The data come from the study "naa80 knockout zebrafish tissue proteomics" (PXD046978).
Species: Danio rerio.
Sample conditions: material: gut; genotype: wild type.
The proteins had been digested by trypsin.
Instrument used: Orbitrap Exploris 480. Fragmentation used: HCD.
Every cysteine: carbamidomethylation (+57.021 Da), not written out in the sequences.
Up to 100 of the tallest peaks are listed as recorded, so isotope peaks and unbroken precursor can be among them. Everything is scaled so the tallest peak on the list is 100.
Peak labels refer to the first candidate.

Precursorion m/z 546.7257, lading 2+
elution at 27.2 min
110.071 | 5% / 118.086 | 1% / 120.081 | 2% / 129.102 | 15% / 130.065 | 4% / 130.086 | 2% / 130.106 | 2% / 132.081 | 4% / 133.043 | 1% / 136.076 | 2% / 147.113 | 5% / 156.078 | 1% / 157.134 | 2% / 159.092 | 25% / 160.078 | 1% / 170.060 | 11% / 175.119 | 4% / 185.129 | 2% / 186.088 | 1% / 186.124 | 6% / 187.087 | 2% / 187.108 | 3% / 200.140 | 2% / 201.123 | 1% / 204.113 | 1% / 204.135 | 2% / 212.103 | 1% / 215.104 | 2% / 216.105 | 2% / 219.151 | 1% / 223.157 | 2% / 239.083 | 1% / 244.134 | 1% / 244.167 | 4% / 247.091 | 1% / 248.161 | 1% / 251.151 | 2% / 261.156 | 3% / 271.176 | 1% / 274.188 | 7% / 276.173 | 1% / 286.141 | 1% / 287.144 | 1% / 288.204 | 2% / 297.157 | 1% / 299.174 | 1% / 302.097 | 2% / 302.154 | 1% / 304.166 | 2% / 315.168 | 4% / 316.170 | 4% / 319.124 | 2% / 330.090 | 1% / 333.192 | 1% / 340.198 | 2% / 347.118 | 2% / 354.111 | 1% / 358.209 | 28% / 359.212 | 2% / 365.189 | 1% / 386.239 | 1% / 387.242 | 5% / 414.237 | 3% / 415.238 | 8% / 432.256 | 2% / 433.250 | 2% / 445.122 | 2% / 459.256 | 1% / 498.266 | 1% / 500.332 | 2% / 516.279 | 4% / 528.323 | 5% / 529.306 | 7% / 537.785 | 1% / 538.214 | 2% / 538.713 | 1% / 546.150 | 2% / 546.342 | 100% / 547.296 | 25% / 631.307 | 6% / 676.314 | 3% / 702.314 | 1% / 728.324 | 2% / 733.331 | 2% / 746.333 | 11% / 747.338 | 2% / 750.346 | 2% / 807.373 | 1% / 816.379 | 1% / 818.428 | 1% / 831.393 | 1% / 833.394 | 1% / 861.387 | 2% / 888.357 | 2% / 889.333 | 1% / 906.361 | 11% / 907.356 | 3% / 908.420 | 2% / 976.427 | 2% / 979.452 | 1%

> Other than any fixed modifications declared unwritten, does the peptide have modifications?
No, nothing to report.

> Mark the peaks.
y1-H2O (129.102), y1-NH3 (130.086), y1-H2O iso1 (130.106), C(cam) immonium (133.043), y1 (147.113), W immonium (159.092), y2-H2O (186.124), y2-NH3 (187.108), y2 (204.135), internal-PGG (212.103), y3 (261.156), a2 (319.124), y4-H2O (340.198), b2 (347.118), y4 (358.209), y4 iso1 (359.212), y5 (459.256), y6-H2O (498.266), y6 (516.279), p-NH3^2 (538.214), p-NH3^2 iso1 (538.713), y7 (631.307), y8-H2O (728.324), y8 (746.333), y8 iso1 (747.338), y9-H2O (888.357), y9-NH3 (889.333), y9 (906.361), y9 iso1 (907.356)

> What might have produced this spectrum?
WCDDGTPGGK
How sure: almost certain
Not ruled out: nothing close

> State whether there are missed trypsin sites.
There are none.

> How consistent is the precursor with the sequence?
The calculated m/z equals 546.7244; accordingly, the error equals +2.4 ppm.

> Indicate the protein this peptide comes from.
lysozyme (lyz, Q90YS5), residues 80 to 89.